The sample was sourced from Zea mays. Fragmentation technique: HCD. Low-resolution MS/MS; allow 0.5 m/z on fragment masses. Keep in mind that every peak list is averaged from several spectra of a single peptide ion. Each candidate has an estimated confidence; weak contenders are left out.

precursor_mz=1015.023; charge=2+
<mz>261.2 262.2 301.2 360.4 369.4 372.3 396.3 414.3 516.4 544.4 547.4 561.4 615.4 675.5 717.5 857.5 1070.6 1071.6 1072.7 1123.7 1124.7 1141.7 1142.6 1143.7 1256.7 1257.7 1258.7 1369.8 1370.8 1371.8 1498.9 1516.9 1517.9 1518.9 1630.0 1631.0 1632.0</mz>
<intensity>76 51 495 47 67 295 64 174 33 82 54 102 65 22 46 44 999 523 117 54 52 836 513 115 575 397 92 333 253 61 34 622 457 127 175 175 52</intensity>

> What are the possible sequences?
VSNVIFLDAPVGTGFSYSR
Conf.: very high
Alternative assignments: none close

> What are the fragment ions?
m/z 262.2: y2
m/z 1070.6: y10
m/z 1141.7: y11
m/z 1256.7: y12
m/z 1369.8: y13
m/z 1516.9: y14
m/z 1630.0: y15
m/z 301.2: b3
m/z 857.5: y8-NH3
m/z 1123.7: y11-H2O
m/z 1498.9: y14-H2O
m/z 372.3: a4
m/z 1071.6: y10 iso1
m/z 1142.6: y11 iso1
m/z 1257.7: y12 iso1
m/z 1631.0: y15 iso1

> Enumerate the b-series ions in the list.
b3.

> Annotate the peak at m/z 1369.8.
The signal at m/z 1369.8 corresponds to y13, namely the last 13 residues (LDAPVGTGFSYSR), charge 1+.

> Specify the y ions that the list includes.
y2, y10, y11, y12, y13, y14 and y15.